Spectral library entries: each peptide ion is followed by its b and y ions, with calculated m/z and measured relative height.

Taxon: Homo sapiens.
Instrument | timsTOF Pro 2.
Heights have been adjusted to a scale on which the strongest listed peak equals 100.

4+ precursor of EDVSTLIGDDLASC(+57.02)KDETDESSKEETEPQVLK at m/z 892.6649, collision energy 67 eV
	975.436 = 100 [b18++]
	344.145 = 92 [b3]
	245.077 = 81 [b2]
	584.377 = 78 [y5]
	359.265 = 66 [y3]
	260.197 = 50 [y2]
	1072.552 = 50 [y9]
	1462.172 = 45 [y26++]
	487.324 = 37 [y4]
	809.894 = 34 [y14++]
	645.309 = 31 [b6]
	860.418 = 29 [y15++]
	930.441 = 29 [b9]
	815.415 = 28 [b8]
	924.939 = 27 [y16++]
	1170.031 = 27 [y20++]
	1262.092 = 27 [y22++]
	1046.500 = 26 [y18++]
	644.343 = 26 [y11++]
	1097.471 = 26 [b20++]
	1126.515 = 26 [y19++]
	1205.550 = 26 [y21++]
	814.467 = 25 [y7]
	1032.949 = 25 [b19++]
	1405.630 = 24 [y25++]
	752.380 = 23 [y13++]
	982.453 = 23 [y17++]
	1045.468 = 21 [b10]
	687.859 = 21 [y12++]
	1377.593 = 20 [b25++]
	713.419 = 20 [y6]
	943.509 = 19 [y8]
	600.827 = 19 [y10++]
	1319.605 = 18 [y23++]
	431.177 = 18 [b4]
	758.393 = 18 [b7]
	532.225 = 18 [b5]
	1492.638 = 16 [b27++]
	244.166 = 16 [y4++]
	860.391 = 16 [b16++]
	1229.590 = 16 [b12]
	1719.801 = 15 [y31++]
	357.213 = 15 [y6++]
	1200.647 = 15 [y10]
	1518.714 = 14 [y27++]
	1618.781 = 14 [y14]
	1374.711 = 13 [y12]
	1287.679 = 11 [y11]
	1476.652 = 11 [b14]
	1503.754 = 11 [y13]
	1963.898 = 9 [y17]
	1949.865 = 9 [b18]
	472.258 = 8 [y8++]
	1719.828 = 8 [y15]
	1848.871 = 6 [y16]
	1248.550 = 4 [b23++]
	1313.071 = 3 [b24++]
	1184.503 = 3 [b22++]

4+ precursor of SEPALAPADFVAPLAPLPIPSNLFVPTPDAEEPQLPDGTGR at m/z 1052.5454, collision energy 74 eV
	569.293 = 100 [b6]
	470.746 = 68 [y9++]
	1169.584 = 59 [b12]
	741.347 = 57 [y14++]
	602.289 = 55 [y6]
	1679.787 = 55 [y16]
	840.397 = 54 [y16++]
	390.210 = 51 [y4]
	999.478 = 50 [b10]
	852.410 = 48 [b9]
	314.135 = 45 [b3]
	715.373 = 45 [y7]
	385.172 = 43 [b4]
	599.789 = 40 [y11++]
	1582.734 = 39 [y15]
	498.256 = 38 [b5]
	1069.527 = 38 [y10]
	1269.607 = 37 [y12]
	1414.727 = 36 [y27++]
	737.383 = 35 [b8]
	1384.634 = 33 [y13]
	1660.895 = 27 [b17]
	1481.687 = 26 [y14]
	1198.570 = 22 [y11]
	1274.140 = 21 [y24++]
	1379.721 = 21 [b14]
	1450.758 = 20 [b15]
	1379.208 = 10 [y26++]
	253.122 = 9 [y5++]
	940.485 = 8 [y9]

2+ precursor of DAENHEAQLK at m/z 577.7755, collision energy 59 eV
	696.258 = 100 [b6]
	767.295 = 37 [b7]
	260.197 = 36 [y2]
	388.255 = 33 [y3]
	459.293 = 32 [y4]
	187.071 = 27 [b2]
	430.157 = 26 [b4]
	316.114 = 25 [b3]
	895.354 = 23 [b8]
	588.335 = 22 [y5]
	725.394 = 20 [y6]
	567.216 = 19 [b5]
	839.437 = 11 [y7]
	968.480 = 4 [y8]

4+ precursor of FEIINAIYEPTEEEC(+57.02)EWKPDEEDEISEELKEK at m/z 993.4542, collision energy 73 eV
	277.118 = 100 [b2]
	390.202 = 33 [b3]
	1439.627 = 26 [y23++]
	688.366 = 25 [b6]
	862.452 = 25 [y7]
	1585.680 = 23 [y25++]
	674.828 = 20 [y11++]
	517.334 = 19 [y4]
	404.250 = 19 [y3]
	617.329 = 19 [b5]
	1340.576 = 16 [y21++]
	503.286 = 14 [b4]
	1147.012 = 13 [y18++]
	488.271 = 12 [y8++]
	1066.997 = 12 [y17++]
	1477.690 = 12 [y12]
	1211.534 = 12 [y19++]
	975.536 = 11 [y8]
	1276.055 = 10 [y20++]
	1504.148 = 10 [y24++]
	1219.605 = 9 [y10]
	845.389 = 9 [y14++]
	964.514 = 9 [b8]
	909.436 = 9 [y15++]
	1734.762 = 9 [y28++]
	276.155 = 7 [y2]
	1348.648 = 7 [y11]
	1002.476 = 7 [y16++]
	1642.222 = 7 [y26++]
	646.377 = 6 [y5]
	775.420 = 6 [y6]
	801.451 = 5 [b7]
	1678.785 = 5 [b14]
	796.862 = 5 [y13++]
	1093.556 = 3 [b9]
	1104.578 = 2 [y9]
	1391.100 = 2 [y22++]
	1689.770 = 1 [y14]
	1592.717 = 1 [y13]

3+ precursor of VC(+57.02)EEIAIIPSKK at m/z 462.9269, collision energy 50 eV
	459.293 = 100 [y4]
	389.149 = 86 [b3]
	572.377 = 78 [y5]
	260.106 = 73 [b2]
	362.240 = 66 [y3]
	631.276 = 59 [b5]
	702.313 = 55 [b6]
	518.192 = 54 [b4]
	275.208 = 48 [y2]

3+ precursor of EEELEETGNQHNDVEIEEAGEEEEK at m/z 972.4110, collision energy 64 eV
	460.696 = 100 [y8++]
	1078.964 = 100 [y19++]
	720.305 = 99 [y6]
	933.903 = 92 [b16++]
	1143.486 = 87 [y20++]
	259.092 = 86 [b2]
	763.305 = 85 [b13++]
	501.219 = 81 [b4]
	1624.672 = 81 [b14]
	276.155 = 74 [y2]
	791.342 = 73 [y7]
	1329.070 = 72 [y23++]
	1208.007 = 71 [y21++]
	405.198 = 66 [y3]
	388.135 = 64 [b3]
	534.241 = 64 [y4]
	759.304 = 64 [b6]
	877.361 = 64 [b15++]
	942.908 = 62 [y16++]
	917.373 = 60 [b8]
	1126.975 = 60 [b20++]
	630.262 = 57 [b5]
	998.424 = 57 [b17++]
	1264.549 = 57 [y22++]
	1291.554 = 57 [y11]
	1296.534 = 53 [b11]
	1049.427 = 52 [y9]
	1320.539 = 52 [b23++]
	1098.464 = 51 [b19++]
	878.879 = 49 [y15++]
	663.283 = 46 [y5]
	812.840 = 44 [b14++]
	753.328 = 43 [y13++]
	1619.692 = 41 [y14]
	1756.751 = 41 [y15]
	920.384 = 40 [y8]
	525.217 = 36 [y9++]
	810.350 = 32 [y14++]
	860.352 = 32 [b7]
	1028.441 = 31 [y18++]
	1390.622 = 30 [y12]
	1753.715 = 23 [b15]
	1884.809 = 23 [y16]
	1162.511 = 22 [y10]
	1031.416 = 21 [b9]
	1505.649 = 21 [y13]

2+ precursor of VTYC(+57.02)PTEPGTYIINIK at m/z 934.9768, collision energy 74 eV
	1018.593 = 100 [y9]
	1345.736 = 75 [y12]
	487.324 = 65 [y4]
	1147.636 = 51 [y10]
	201.123 = 49 [b2]
	364.187 = 49 [b3]
	921.540 = 49 [y8]
	600.408 = 45 [y5]
	763.471 = 41 [y6]
	260.197 = 38 [y2]
	851.360 = 36 [b7]
	524.217 = 34 [b4]
	1505.767 = 31 [y13]
	864.519 = 30 [y7]
	1269.546 = 30 [b11]
	374.240 = 22 [y3]
	1106.482 = 15 [b10]
	1668.830 = 15 [y14]
	1248.683 = 14 [y11]
	1495.714 = 13 [b13]
	722.318 = 6 [b6]
	621.270 = 6 [b5]

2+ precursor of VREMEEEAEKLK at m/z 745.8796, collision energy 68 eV
	385.219 = 100 [b3]
	774.345 = 99 [b6]
	256.177 = 91 [b2]
	974.425 = 84 [b8]
	645.302 = 81 [b5]
	516.260 = 76 [b4]
	1103.467 = 76 [b9]
	903.388 = 56 [b7]
	1231.562 = 44 [b10]
	1344.646 = 35 [b11]

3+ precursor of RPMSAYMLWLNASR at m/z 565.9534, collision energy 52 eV
	560.315 = 100 [y5]
	447.231 = 92 [y4]
	706.334 = 84 [b6]
	859.478 = 71 [y7]
	543.271 = 66 [b5]
	837.375 = 57 [b7]
	1136.538 = 57 [b9]
	746.394 = 45 [y6]
	950.459 = 35 [b8]
	472.234 = 16 [b4]

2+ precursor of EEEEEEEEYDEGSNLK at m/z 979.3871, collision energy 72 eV
	260.197 = 100 [y2]
	388.135 = 70 [b3]
	374.240 = 69 [y3]
	647.336 = 60 [y6]
	517.178 = 56 [b4]
	1312.554 = 56 [y11]
	925.426 = 53 [y8]
	1033.348 = 53 [b8]
	1570.639 = 44 [y13]
	1054.469 = 43 [y9]
	762.363 = 41 [y7]
	518.293 = 40 [y5]
	646.220 = 39 [b5]
	1183.511 = 26 [y10]
	1699.682 = 26 [y14]
	1441.597 = 10 [y12]

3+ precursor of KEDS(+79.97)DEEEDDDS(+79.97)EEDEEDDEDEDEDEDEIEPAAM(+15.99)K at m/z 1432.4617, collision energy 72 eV
	533.275 = 100 [y5]
	662.318 = 58 [y6]
	365.185 = 35 [y3]
	775.402 = 22 [y7]
	373.172 = 19 [b3]
	998.378 = 16 [y17++]
	294.148 = 15 [y2]
	1093.304 = 14 [b17++]
	1330.366 = 14 [b21++]
	1055.892 = 12 [y18++]
	1760.992 = 12 [b28++]
	913.282 = 12 [b7]
	904.444 = 11 [y8]
	1394.887 = 11 [b22++]
	457.145 = 11 [b7++]
	655.197 = 10 [b5]
	1817.534 = 10 [b29++]
	777.706 = 10 [b12++]
	1882.055 = 10 [b30++]
	1627.530 = 9 [y27++]
	1263.541 = 9 [y11]
	1554.404 = 9 [b12]
	1751.680 = 9 [y15]
	1696.470 = 9 [b27++]
	1157.352 = 8 [b9]
	1454.990 = 8 [y24++]
	940.865 = 8 [y16++]
	1019.471 = 7 [y9]
	876.344 = 7 [y15++]
	540.170 = 7 [b4]
	1507.610 = 7 [y13]
	1574.436 = 7 [b25++]
	1042.325 = 7 [b8]
	1880.723 = 7 [y16]
	1927.516 = 7 [b15]
	1028.783 = 7 [b16++]
	784.240 = 6 [b6]
	1148.514 = 6 [y10]
	1392.583 = 6 [y12]
	1756.573 = 6 [y29++]
	436.222 = 5 [y4]
	1966.100 = 5 [b32++]
	1692.051 = 5 [y28++]
	1512.503 = 4 [y25++]
	1272.379 = 4 [b10]
	1272.853 = 3 [b20++]
	1387.406 = 3 [b11]
	1516.922 = 3 [b24++]
	1812.489 = 3 [b14]
	964.262 = 1 [b15++]
	1208.331 = 1 [b19++]
	1636.653 = 1 [y14]